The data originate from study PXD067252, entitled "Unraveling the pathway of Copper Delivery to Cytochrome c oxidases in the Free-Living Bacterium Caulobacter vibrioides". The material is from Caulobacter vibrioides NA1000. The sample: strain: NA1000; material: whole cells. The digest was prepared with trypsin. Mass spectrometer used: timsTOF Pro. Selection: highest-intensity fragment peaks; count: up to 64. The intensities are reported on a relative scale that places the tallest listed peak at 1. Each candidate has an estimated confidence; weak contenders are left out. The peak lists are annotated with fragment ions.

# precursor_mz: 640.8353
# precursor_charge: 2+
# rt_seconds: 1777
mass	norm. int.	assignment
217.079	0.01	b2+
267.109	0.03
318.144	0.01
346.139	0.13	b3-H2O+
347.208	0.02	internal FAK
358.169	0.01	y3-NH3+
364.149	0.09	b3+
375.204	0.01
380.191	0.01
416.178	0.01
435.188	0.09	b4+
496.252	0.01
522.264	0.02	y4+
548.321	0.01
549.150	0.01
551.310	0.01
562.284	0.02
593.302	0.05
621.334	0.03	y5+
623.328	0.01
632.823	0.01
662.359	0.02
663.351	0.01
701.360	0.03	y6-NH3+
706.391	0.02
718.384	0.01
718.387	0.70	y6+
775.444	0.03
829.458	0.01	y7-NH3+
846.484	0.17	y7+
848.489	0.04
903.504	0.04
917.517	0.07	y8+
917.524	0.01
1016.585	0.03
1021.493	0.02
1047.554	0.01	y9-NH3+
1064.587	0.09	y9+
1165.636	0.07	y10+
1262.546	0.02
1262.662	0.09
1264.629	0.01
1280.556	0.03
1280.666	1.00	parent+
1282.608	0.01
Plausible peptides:
* DTFAKPVFAER	firm, 99%
Mods: none
Calculated monoisotopic mass: 1279.6561 Da
Precursor mass error: -0.0 ppm
Backbone bonds with an ion: 7 of 10
Source protein: Conserved hypothetical secreted protein (CCNA_03780, A0A0H3CD68)
Residues: 79-89
Organism: Caulobacter vibrioides
Observed mass: 1279.656 Da